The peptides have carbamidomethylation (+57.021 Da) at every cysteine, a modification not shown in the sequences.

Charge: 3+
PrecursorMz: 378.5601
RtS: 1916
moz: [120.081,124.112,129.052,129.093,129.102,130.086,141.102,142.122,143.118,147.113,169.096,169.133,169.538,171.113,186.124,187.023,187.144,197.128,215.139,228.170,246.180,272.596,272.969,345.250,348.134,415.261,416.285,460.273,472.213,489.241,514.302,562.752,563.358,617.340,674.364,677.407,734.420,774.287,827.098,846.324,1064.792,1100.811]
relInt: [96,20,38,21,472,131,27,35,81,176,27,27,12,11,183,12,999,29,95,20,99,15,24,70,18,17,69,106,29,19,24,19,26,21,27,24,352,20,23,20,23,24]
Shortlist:
* TLGKGNFAVVK, probability 80%
* TIGKGNFAVVK, probability 20%
The I/L forms fit the peaks equally well.
Labelled peaks, taking the likeliest candidate:
120.081: Imm-F
129.102: y1-H2O
130.086: y1-NH3
143.118: int. LG-CO
147.113: y1
171.113: int. LG
186.124: int. GK
187.144: a2
197.128: b2-H2O
215.139: b2
228.170: y2-H2O
246.180: y2
345.250: y3
416.285: y4
460.273: y9²⁺
563.358: y5
677.407: y6
734.420: y7

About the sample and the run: The biological source of the sample is Homo sapiens. The digestion used trypsin. Fragmentation: HCD.